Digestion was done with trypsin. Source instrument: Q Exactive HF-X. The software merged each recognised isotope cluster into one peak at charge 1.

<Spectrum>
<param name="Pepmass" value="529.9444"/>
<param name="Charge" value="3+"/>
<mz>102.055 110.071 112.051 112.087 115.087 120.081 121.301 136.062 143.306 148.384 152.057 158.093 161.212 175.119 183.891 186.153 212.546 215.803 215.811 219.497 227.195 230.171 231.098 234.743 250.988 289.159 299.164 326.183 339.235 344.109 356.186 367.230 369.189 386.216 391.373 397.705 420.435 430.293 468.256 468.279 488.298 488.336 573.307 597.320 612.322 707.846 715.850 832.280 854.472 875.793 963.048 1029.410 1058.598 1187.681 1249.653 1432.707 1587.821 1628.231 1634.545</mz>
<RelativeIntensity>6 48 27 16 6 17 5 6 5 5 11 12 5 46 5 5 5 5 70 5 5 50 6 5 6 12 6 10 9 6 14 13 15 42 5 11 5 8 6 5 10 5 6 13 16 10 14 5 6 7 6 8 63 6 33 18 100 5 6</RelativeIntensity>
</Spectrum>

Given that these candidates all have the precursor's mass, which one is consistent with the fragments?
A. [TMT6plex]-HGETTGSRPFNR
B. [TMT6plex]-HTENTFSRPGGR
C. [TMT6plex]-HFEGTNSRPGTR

B, [TMT6plex]-HTENTFSRPGGR. Matched b and y ions per candidate: 3 for A, 8 for B and 2 for C.

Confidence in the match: 0.99
Peak identities: Imm-E = 102.055; Imm-H = 110.071; Imm-R-NH3 = 112.087; Imm-F = 120.081; y(1)-NH3 = 158.093; y(1) = 175.119; cleaved tag = 230.171; y(3) = 289.159; b(3) 2+ = 299.164; a(1) = 339.235; b(4) 2+ = 356.186; b(1) = 367.230; y(4)-NH3 = 369.189; y(4) = 386.216; b(5)-H2O 2+ = 397.705; b(2) = 468.279; b(3) = 597.320; y(6)-NH3 = 612.322; precursor = 1587.821